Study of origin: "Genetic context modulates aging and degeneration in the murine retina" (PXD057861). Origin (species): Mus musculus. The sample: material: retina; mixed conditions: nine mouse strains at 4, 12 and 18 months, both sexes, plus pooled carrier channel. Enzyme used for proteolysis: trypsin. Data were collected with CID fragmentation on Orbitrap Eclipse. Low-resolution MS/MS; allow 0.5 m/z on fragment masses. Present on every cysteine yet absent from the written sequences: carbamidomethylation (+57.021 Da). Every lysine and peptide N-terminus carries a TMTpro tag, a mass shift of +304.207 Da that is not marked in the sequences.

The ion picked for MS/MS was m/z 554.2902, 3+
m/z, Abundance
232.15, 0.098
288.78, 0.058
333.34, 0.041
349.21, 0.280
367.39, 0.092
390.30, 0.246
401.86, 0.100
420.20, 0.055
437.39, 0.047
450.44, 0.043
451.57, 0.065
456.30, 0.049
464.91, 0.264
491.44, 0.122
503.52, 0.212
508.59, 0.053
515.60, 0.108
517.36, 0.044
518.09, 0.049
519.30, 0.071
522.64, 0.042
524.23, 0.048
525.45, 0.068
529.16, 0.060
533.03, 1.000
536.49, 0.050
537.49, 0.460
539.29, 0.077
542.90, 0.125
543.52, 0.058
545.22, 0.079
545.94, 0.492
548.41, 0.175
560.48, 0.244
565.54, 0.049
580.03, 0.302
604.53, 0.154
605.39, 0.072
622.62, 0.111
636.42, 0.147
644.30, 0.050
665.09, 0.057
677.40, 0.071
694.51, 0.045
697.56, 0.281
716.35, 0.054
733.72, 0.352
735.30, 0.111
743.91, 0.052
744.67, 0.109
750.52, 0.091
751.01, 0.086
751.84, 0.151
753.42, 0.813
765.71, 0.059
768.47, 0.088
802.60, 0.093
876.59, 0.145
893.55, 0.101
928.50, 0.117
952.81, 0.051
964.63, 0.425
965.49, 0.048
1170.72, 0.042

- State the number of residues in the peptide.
  The peptide is 12 residues long.

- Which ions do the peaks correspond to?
  y3 (333.34), y7++ (349.21), b3++ (367.39), y4 (390.30), y9++ (464.91), b1 (491.44), y5 (503.52), precursor-H2O+++ (548.41), y6 (560.48), b7++ (580.03), b2 (604.53), b2 M+1 (605.39), b8++ (636.42), b9++ (665.09), y7 (697.56), b3 (733.72), b11-H2O++ (735.30), y8-H2O (750.52), y8 (768.47), b4-NH3 (876.59), b4 (893.55), y9 (928.50), b5 (964.63), b5 M+1 (965.49), y11 (1170.72)

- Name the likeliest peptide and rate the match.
  WIECAHGIGGTR (almost certain)

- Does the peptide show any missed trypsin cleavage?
  No missed cleavages.

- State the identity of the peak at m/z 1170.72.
  Assignment for m/z 1170.72: y11, i.e. the last 11 residues (IECAHGIGGTR), charge 1+.

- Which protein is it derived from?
  NADH dehydrogenase [ubiquinone] iron-sulfur protein 5 (Ndufs5, Q99LY9), residues 40 to 51.

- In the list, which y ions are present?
  y3, y4, y5, y6, y7, y8, y9 and y11.